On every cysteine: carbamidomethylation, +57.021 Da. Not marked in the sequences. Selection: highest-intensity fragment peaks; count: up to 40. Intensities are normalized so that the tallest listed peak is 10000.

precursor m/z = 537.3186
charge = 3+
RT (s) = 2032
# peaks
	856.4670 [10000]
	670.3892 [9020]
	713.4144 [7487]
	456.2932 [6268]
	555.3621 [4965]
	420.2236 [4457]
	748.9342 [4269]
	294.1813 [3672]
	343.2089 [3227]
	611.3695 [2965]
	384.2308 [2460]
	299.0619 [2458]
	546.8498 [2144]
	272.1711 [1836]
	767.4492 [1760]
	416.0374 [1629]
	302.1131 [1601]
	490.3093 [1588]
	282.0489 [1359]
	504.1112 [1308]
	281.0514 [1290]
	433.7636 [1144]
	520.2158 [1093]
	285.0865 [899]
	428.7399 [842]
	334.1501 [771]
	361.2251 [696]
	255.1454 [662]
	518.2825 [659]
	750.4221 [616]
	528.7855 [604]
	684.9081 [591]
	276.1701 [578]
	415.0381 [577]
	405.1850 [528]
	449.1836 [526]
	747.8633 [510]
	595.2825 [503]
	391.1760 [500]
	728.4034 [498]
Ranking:
1) LAGFEILVPPLRER (99%)
Modifications: none
Chemical formula: C75H124N20O19
Calculated monoisotopic mass: 1608.9352 Da
Precursor mass error: -0.7 ppm
Bond coverage: 8 of 13
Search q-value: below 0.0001
Protein: Sigma-54 dependent transcriptional regulator, Fis family (MXAN_5048, Q1D2C0)
Residues: 311-324
Matched peaks: int. VPP 294.1813; y6(2+) 384.2308; y7(2+) 433.7636; y8(2+) 490.3093; y9(2+) 546.8498; y10(2+) 611.3695; y11(2+) 684.9081; y12(2+) 713.4144; y13(2+) 748.9342; y6-17 750.4221; y6 767.4492
Probably co-isolated: AFWDVLAPR [z=2] - y2 272.1711; y3 343.2089; y4 456.2932; b4 520.2158; y5 555.3621; y6 670.3892; y7 856.4670

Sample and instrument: The sample was prepared from Myxococcus xanthus DK 1622. Sample details: strain: DK1622 background; material: cells. Peptides were produced with trypsin as the protease. The measurements used Orbitrap Exploris 480 as the mass spectrometer and HCD for fragmentation.